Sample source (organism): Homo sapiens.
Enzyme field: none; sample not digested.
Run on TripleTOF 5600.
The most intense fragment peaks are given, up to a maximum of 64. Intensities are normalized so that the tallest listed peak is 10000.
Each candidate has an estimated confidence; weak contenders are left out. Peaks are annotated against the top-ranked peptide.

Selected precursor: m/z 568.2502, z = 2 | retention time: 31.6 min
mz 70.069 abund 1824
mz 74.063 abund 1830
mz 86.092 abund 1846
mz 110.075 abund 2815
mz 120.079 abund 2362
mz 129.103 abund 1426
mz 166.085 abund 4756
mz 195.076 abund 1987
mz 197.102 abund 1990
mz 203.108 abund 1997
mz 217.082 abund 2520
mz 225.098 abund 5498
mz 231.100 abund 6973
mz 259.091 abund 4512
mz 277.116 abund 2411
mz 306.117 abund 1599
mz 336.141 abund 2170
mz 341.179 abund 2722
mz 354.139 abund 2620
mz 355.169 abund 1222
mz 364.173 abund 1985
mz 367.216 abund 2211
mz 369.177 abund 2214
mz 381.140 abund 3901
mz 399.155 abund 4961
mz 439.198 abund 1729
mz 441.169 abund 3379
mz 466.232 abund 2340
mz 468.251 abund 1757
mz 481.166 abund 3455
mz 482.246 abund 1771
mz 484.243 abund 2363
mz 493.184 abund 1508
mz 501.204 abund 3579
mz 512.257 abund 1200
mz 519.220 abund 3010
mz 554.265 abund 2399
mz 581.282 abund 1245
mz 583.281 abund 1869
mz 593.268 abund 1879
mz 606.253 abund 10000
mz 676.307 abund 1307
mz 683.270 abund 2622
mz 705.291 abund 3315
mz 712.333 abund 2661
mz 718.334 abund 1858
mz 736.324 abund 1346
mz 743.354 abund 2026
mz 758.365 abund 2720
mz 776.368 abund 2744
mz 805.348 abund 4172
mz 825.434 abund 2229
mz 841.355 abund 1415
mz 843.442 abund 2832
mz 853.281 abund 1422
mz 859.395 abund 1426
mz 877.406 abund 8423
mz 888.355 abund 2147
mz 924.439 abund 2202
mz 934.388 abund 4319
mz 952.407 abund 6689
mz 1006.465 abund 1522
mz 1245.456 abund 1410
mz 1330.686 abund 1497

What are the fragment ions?
120.079 = F immonium; 166.085 = y_1; 231.100 = a_2; 259.091 = b_2; 277.116 = y_2-H2O; 354.139 = int HSE; 399.155 = b_4-H2O; 439.198 = y_8++; 501.204 = y_4-H2O; 519.220 = y_4; 606.253 = y_5; 736.324 = b_7-H2O; 776.368 = y_7; 841.355 = b_8; 859.395 = y_8-H2O; 877.406 = y_8; 952.407 = b_9-H2O; 1006.465 = y_9

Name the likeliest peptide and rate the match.
EETGISHSEF, firm, 99%

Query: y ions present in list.
y1, y4, y5, y7, y8 and y9.